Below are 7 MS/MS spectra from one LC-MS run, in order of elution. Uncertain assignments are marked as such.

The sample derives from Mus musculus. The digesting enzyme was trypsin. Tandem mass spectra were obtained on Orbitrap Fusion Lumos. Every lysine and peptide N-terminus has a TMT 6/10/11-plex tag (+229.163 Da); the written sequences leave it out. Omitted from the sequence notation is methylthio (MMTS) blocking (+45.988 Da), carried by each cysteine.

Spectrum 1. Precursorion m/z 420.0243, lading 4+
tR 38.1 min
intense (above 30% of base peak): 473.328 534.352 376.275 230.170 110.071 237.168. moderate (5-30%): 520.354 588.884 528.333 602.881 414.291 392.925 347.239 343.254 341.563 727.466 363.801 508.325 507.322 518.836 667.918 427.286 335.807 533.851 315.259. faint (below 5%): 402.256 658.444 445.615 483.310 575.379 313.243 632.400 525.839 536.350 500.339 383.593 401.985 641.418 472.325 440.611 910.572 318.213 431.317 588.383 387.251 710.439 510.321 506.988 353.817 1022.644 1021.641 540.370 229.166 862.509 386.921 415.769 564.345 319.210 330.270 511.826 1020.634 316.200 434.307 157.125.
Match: LANLS[-18.0106]KHPK
ID confidence: probable
Formula: C69[13C]12H136N17[15N]3O17; Error: -1.5 ppm; Bonds covered: 8 of 8; Neutral mass: 1676.068 Da
Identified fragments:
ion	m/z
y1	376.28
y2	473.33
y2++	237.17
y5++	518.84
y6++	575.38
y7++	632.40
y8++	667.92
y8+++	445.62
b1	343.25
b2	414.29
b3	528.33
b4	641.42
b5	710.44
b6++	534.35
b7++	602.88
b7+++	402.26
b3-H2O	510.32
b6-NH3++	525.84
a1	315.26
a3	500.34
parent-NH3++++	415.77
S[-18.0106]K internal	427.29
LS[-18.0106]K internal	540.37
S[-18.0106]KH internal	564.35
Imm-H	110.07
tag ion	230.17

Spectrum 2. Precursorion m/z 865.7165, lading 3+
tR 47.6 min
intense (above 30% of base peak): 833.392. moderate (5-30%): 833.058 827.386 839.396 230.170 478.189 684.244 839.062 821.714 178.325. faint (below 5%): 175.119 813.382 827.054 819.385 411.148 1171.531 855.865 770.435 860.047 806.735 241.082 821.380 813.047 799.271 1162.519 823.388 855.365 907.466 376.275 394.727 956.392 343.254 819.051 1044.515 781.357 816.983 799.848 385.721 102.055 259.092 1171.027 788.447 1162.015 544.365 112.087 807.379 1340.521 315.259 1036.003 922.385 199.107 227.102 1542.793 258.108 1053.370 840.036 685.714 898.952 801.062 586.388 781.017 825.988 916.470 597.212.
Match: LSRSDEQLSSLDRDS[+79.9663]GQ[+0.9840]CSR
ID confidence: likely
Neutral mass: 2594.128 Da
Identified fragments:
ion	m/z
y1	175.12
y3	411.15
y5	597.21
b1	343.25
b3	586.39
b5	788.45
b5++	394.73
b14++	916.47
y15-H3PO4++	855.37
y17-H3PO4++	956.39
b5-H2O	770.44
b5-H2O++	385.72
b12-H2O	1542.79
b14-H2O++	907.47
a1	315.26
parent-H3PO4+++	833.06
parent-NH3+++	860.05
Imm-E	102.06
Imm-R-NH3	112.09
tag ion	230.17
y15-H3PO4++ isotope	855.87

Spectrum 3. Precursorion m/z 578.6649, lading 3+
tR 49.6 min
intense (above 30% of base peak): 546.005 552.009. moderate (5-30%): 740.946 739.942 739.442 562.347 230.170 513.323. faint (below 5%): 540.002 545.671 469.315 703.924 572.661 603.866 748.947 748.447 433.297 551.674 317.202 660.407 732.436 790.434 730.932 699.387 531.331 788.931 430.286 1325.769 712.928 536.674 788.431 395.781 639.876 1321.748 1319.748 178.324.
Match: SLT[+79.9663]GEFKGK
ID confidence: likely
Neutral mass: 1732.973 Da
Identified fragments:
ion	m/z
y2	433.30
y3++	395.78
y4++	469.32
y6++	562.35
b1	317.20
b2	430.29
y7-H3PO4++	603.87
y8-H3PO4++	660.41
b3-H3PO4	513.32
b5-H3PO4	699.39
parent-H3PO4+++	546.01
parent-H2O+++	572.66
tag ion	230.17

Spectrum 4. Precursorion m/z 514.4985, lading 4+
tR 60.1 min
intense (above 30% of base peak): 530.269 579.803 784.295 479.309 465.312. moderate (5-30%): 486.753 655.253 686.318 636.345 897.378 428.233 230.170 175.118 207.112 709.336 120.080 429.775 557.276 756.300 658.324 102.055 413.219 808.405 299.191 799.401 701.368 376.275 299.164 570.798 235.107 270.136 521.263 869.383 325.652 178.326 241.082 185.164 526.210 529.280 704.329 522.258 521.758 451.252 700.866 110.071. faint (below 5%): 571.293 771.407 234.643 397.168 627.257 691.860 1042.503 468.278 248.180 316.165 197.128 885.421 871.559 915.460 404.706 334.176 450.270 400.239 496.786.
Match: S[+79.9663]EEEIVSFVEEHRR
ID confidence: confident
Formula: C82[13C]4H137N23[15N]O32P; Error: -1.2 ppm; Bonds covered: 11 of 13; Neutral mass: 2053.965 Da
Identified fragments:
ion	m/z
y1	175.12
y3	468.28
y3++	234.64
y4++	299.16
y6++	413.22
y7++	486.75
y8++	530.27
y9++	579.80
y10++	636.35
y11++	700.87
b1	397.17
b2	526.21
b3	655.25
b4	784.30
b5	897.38
y3-H2O	450.27
y3-NH3	451.25
y5-NH3	709.34
y6-NH3	808.41
y6-NH3++	404.71
y8-NH3	1042.50
y8-H2O++	521.26
y8-NH3++	521.76
y9-H2O++	570.80
y9-NH3++	571.29
y11-H2O++	691.86
b2-H3PO4	428.23
b3-H3PO4	557.28
b4-H3PO4	686.32
b5-H3PO4	799.40
a3	627.26
a4	756.30
a5	869.38
SF-CO internal	207.11
SF internal	235.11
VSF-H2O internal	316.17
VSF internal	334.18
Imm-E	102.06
Imm-H	110.07
Imm-F	120.08
tag ion	230.17
y8-NH3++ isotope	522.26
y11++ isotope	701.37

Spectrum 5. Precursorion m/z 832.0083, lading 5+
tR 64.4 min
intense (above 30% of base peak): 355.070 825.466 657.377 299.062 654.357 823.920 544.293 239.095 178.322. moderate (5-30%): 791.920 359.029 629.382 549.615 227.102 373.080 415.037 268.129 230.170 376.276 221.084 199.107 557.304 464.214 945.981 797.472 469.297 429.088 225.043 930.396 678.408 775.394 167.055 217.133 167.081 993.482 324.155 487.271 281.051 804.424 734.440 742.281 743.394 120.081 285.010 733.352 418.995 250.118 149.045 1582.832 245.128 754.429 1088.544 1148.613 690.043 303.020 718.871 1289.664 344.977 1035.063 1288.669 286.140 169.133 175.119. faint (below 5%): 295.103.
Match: AGQ[+0.9840]GIPAPPEAS[+79.9663]PTAVPEPSTPFPPVLASGM[+15.9949]SHPPPTSR
ID confidence: unlikely
Neutral mass: 4155.005 Da
Identified fragments:
ion	m/z
y1	175.12
y5	557.30
y6	654.36
y15++	775.39
y16++	823.92
y16+++	549.62
y18++	945.98
y21++	1088.54
b3	487.27
b4	544.29
b5	657.38
b6	754.43
b7	825.47
b10	1148.61
y13-CH4SO	1289.66
y15-CH4SO++	743.39
y16-CH4SO	1582.83
y16-CH4SO++	791.92
b12-H3PO4	1288.67
a5	629.38
a7	797.47
PST-H2O internal	268.13
PST internal	286.14
PPE internal	324.16
Imm-F	120.08
tag ion	230.17

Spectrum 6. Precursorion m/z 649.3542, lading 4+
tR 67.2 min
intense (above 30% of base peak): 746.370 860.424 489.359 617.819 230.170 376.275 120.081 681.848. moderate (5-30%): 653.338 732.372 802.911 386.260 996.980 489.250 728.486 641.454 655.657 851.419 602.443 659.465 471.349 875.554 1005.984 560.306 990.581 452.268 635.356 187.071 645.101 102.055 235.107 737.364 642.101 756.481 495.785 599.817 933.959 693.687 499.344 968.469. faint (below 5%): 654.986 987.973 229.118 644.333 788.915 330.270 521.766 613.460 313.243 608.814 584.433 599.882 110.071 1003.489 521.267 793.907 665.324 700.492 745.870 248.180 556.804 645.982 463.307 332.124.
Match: SGDGKSEDAGELDFS[-18.0106]GLLK
ID confidence: probable
Formula: C105[13C]12H187N24[15N]3O38; Error: +1.3 ppm; Bonds covered: 15 of 18; Neutral mass: 2593.388 Da
Identified fragments:
ion	m/z
y1	376.28
y2	489.36
y3	602.44
y4	659.47
y5	728.49
y6	875.55
b3	489.25
b5++	452.27
b6++	495.79
b7++	560.31
b8++	617.82
b9++	653.34
b10++	681.85
b11++	746.37
b12++	802.91
b13++	860.42
b14++	933.96
b15++	968.47
b16++	996.98
y2-H2O	471.35
y3-H2O	584.43
y4-H2O	641.45
b8-H2O++	608.81
b9-H2O++	644.33
b11-H2O++	737.36
b12-H2O++	793.91
b13-H2O++	851.42
b16-H2O++	987.97
parent-NH3++++	645.10
DA internal	187.07
LD internal	229.12
DFS[-18.0106] internal	332.12
Imm-E	102.06
Imm-F	120.08
tag ion	230.17

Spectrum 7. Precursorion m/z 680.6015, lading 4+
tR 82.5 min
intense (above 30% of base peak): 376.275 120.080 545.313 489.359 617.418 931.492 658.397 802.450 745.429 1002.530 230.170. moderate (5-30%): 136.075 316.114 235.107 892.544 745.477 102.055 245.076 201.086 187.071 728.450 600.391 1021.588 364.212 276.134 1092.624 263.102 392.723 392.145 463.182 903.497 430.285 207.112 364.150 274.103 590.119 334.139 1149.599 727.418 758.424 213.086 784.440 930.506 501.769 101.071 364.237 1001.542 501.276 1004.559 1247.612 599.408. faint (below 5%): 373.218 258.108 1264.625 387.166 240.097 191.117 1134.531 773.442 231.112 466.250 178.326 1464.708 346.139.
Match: SLDLSGQ[+0.9840]AFDEAYAEFQQLK
ID confidence: confident
Formula: C117[13C]8H189N25[15N]2O40; Error: -0.9 ppm; Bonds covered: 17 of 19; Neutral mass: 2718.377 Da
Identified fragments:
ion	m/z
y1	376.28
y2	489.36
y3	617.42
y4	745.48
y5	892.54
y6	1021.59
y7	1092.62
b2	430.29
b3	545.31
b4	658.40
b5	745.43
b6	802.45
b7	931.49
b8	1002.53
b9	1149.60
b10	1264.63
b12	1464.71
y3-H2O	599.41
y3-NH3	600.39
y4-NH3	728.45
y6-NH3	1004.56
b5-H2O	727.42
b6-H2O	784.44
a7	903.50
GQ[+0.9840] internal	187.07
Q[+0.9840]A internal	201.09
AY-CO internal	207.11
AY internal	235.11
DE internal	245.08
GQ[+0.9840]A internal	258.11
FD internal	263.10
SGQ[+0.9840] internal	274.10
FQ internal	276.13
DEA internal	316.11
AFD internal	334.14
EAY-H2O internal	346.14
EAY internal	364.15
FDE internal	392.15
Q[+0.9840]AFD internal	463.18
Imm-Q	101.07
Imm-E	102.06
Imm-F	120.08
Imm-Y	136.08
tag ion	230.17